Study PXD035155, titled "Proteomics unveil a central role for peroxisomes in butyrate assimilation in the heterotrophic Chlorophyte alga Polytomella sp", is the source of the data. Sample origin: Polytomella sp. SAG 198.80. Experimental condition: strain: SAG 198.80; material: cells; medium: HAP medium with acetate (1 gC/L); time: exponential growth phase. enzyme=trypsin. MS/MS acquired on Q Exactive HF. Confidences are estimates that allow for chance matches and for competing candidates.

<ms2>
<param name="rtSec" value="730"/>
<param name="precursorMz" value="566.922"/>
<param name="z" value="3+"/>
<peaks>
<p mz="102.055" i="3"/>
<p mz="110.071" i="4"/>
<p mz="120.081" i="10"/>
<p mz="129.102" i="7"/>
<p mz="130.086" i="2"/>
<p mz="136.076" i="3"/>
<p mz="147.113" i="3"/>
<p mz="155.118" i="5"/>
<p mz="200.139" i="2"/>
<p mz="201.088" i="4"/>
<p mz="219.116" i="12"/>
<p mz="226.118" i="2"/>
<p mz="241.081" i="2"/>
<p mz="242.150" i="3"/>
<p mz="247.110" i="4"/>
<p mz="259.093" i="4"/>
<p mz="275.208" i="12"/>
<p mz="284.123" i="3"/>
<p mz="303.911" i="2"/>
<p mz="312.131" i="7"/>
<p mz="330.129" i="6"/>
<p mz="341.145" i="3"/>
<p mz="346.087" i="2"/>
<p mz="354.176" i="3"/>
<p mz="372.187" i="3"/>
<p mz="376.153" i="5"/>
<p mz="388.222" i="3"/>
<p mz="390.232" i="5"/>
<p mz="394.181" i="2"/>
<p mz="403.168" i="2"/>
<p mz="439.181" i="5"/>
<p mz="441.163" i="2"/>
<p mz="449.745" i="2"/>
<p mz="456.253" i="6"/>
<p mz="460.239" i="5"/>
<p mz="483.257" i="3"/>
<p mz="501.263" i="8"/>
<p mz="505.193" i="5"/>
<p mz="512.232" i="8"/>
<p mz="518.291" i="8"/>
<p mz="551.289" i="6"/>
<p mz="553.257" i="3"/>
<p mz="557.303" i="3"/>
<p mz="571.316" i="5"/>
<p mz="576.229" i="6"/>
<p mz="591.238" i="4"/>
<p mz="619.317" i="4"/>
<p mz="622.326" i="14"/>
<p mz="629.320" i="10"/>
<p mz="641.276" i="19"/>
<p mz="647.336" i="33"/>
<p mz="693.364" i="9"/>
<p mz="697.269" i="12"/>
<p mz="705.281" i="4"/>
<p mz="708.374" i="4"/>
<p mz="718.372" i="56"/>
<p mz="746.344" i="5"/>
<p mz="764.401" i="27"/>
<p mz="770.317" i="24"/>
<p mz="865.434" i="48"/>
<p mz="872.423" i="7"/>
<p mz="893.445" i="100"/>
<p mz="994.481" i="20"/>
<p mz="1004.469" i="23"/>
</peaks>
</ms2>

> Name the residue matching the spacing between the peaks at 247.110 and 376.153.
The distance between the peaks is 129.043, which fits the residue mass of glutamate (E), 129.043.

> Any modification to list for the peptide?
Yes. On the peptide: oxidation on M1.

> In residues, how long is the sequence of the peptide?
Residues: 14.

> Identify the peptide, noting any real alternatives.
M(ox)VEEAEEFAEQDKK, secure

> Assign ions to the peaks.
102.06 immonium E
120.08 immonium F
129.10 y_1-H2O+
130.09 y_1-NH3+
147.11 y_1+
201.09 internal EA
219.12 a_2+
241.08 internal EE-H2O
247.11 b_2+
259.09 internal EE
275.21 y_2+
330.13 internal EEA
372.19 internal QDK
376.15 b_3+
390.23 y_3+
501.26 y_4-NH3+
505.19 b_4+
512.23 b_5-CH4SO+
518.29 y_4+
553.26 y_9-H2O++
576.23 b_5+
629.32 y_5-H2O+
641.28 b_6-CH4SO+
647.34 y_5+
705.28 b_6+
718.37 y_6+
770.32 b_7-CH4SO+
865.43 y_7+
994.48 y_8+

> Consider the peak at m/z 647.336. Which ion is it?
At m/z 647.336 the ion is y_5+, which denotes the last 5 residues (EQDKK), charge 1+.

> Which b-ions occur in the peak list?
b2, b3, b4, b5 and b6.

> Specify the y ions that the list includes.
y1, y2, y3, y4, y5, y6, y7 and y8.